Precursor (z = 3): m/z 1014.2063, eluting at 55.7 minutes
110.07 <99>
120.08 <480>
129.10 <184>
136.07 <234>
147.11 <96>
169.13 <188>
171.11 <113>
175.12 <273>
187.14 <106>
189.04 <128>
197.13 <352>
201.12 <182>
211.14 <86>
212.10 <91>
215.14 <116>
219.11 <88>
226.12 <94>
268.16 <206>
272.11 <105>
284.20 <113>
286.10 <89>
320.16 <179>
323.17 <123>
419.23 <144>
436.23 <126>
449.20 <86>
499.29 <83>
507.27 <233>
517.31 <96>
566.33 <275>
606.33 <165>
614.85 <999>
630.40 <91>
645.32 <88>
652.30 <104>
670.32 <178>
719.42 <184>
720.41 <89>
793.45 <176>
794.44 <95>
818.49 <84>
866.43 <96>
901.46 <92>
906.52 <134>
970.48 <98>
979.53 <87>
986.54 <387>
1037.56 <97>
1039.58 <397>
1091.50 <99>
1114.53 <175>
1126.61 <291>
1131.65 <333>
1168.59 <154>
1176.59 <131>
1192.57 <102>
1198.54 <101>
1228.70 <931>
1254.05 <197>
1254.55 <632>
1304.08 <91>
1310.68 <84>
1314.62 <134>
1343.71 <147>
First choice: GLLSQPGPSSLMPVLGYDPPQLYLTQLR [strong]
Mods: none
Elemental formula: C139H222N34O40S
Monoisotopic mass: 3039.6103 Da
Error: -4.4 ppm
Source protein: Nucleolar protein 6 (NOL6, Q9H6R4)
Position in protein: 1036-1063
Protein's organism: Homo sapiens
Neutral mass: 3039.597 Da
Residues the ladder does not order: G1-L2, S4-Q5, P6-L11, P13-Y17, P20-L22, T25-L27
Ion assignments: 136.07 immonium Y | 171.11 b2 | 175.12 y1 | 284.20 b3 | 323.17 PPQ internal | 449.20 LGYD internal | 499.29 b5 | 517.31 y4 | 566.33 y9++ | 614.85 y10++ | 630.40 y5 | 645.32 PVLGYD internal | 793.45 y6 | 1037.56 b11 | 1131.65 y9 | 1168.59 b12 | 1228.70 y10 | 1343.71 y11

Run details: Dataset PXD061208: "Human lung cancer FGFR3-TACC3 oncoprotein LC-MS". Material from Homo sapiens was analysed. The study looks for interaction partners that may mediate oncogenesis driven by the FGFR3-TACC3 fusion in lung cancer. FLAG immunoprecipitates from A549 cells expressing FGFR3 or one of two FGFR3-TACC3 fusion variants (FTS, FTL) were analysed by label-free quantitative proteomics. Sample conditions: strain: A549; material: cell lysate immunoprecipitate; extract: anti-FLAG immunoprecipitation. Protease for the digest: trypsin. The measurements used Orbitrap Exploris 480 as the mass spectrometer and HCD for fragmentation.